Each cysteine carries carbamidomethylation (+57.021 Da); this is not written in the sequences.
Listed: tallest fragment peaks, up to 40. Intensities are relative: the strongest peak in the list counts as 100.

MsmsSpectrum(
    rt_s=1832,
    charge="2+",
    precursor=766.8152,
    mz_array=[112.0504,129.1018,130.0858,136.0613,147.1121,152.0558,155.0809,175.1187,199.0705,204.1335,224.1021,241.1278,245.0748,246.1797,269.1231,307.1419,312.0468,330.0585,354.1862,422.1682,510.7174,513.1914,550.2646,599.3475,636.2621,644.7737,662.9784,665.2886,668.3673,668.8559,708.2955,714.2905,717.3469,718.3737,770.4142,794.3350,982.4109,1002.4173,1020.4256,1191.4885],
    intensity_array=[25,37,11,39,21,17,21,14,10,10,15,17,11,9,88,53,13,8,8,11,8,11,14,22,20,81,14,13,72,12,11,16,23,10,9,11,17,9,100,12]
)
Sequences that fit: {"EDPGNPEEDKDCK": "near certain, 99%"}
PTMs: only the fixed ones | Elemental formula: C60H93N17O28S | Calculated mass: 1531.6097 Da | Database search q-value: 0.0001 | Neutral mass: 1531.616 Da
Assigned peaks: 1020.43 y(8); 269.12 internal PGN; 644.77 y(11)^2; 307.14 y(2); 129.10 y(1)-H2O; 147.11 y(1); 155.08 internal PG; 636.26 y(11)-NH3^2; 714.29 internal PEEDKD; 550.26 y(4); 665.29 y(5); 1191.49 y(10); 422.17 y(3); 513.19 b(5); 794.34 y(6); 130.09 y(1)-NH3; 245.07 b(2); 1002.42 y(8)-H2O; 510.72 y(8)^2

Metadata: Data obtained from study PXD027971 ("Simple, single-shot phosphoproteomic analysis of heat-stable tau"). Species listed for the study: Macaca mulatta and Rattus norvegicus. Cleaved with trypsin. The mass spectrometer used for acquisition was Q Exactive.